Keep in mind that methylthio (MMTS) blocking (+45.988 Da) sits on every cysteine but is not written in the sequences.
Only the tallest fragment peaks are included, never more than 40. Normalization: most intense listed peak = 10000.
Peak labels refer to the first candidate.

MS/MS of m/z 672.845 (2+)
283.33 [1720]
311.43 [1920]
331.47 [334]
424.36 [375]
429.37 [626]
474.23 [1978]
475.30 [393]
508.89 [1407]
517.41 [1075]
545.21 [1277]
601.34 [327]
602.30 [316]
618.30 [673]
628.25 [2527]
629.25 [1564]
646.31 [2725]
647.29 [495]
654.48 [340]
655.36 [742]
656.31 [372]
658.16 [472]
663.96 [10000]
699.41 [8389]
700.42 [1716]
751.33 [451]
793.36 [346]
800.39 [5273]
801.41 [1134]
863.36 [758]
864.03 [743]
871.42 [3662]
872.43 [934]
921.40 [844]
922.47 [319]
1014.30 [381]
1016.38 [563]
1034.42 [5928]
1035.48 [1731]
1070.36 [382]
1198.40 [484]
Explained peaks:
699.41 y6
800.39 y7 +T
871.42 y8 +A
1034.42 y9 +Y
474.23 b3 +FYY
545.21 b4 +A
646.31 b5 +T
1070.36 b9
508.89 y9-H2O 2+
628.25 b5-H2O
618.30 a5
663.96 parent-H2O 2+
475.30 b3 isotope
647.29 b5 isotope
700.42 y6 isotope
801.41 y7 isotope
872.43 y8 isotope
1035.48 y9 isotope
Sequence: FYYATPDLVQK (99%)
PTMs: none; Chemical formula: C65H93N13O18; Theoretical neutral mass: 1343.6762 Da; Backbone bonds with an ion: 5 of 10; Neutral mass: 1343.675 Da; Order not fixed by the main ion series: F1-Y2, P6-V9, Q10-K11

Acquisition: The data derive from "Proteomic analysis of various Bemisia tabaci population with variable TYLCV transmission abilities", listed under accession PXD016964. The sample comes from Bemisia tabaci. The sample: material: whole adult insects; medium: cotton seedlings. Digestion of the proteins employed trypsin. Spectra were acquired on LTQ Orbitrap Velos. Expect fragment mass errors of up to 0.5 m/z.